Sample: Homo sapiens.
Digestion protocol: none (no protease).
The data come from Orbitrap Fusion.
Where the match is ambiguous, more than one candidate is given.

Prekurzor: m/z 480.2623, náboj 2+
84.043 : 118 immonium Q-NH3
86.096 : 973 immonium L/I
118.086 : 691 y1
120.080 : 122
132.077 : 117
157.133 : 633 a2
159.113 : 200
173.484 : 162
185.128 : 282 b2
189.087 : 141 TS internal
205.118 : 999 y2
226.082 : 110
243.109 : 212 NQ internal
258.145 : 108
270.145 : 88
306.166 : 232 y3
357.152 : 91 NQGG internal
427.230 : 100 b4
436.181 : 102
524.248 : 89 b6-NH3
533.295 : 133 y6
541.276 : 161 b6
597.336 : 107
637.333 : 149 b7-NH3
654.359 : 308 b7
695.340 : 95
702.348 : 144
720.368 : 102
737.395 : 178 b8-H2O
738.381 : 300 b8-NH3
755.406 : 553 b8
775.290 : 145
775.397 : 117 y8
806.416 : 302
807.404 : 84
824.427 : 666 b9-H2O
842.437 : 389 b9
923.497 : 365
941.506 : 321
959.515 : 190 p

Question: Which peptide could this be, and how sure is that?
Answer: AINQGGLTSV (confidence 99%)

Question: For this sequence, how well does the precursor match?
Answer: Theoretical m/z = 480.2615, thus error = +1.8 ppm.

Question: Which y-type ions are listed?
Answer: y1, y2, y3, y6 and y8.

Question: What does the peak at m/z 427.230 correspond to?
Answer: Peak at m/z 427.230, assigned b4: the first 4 residues (AINQ), charge 1+.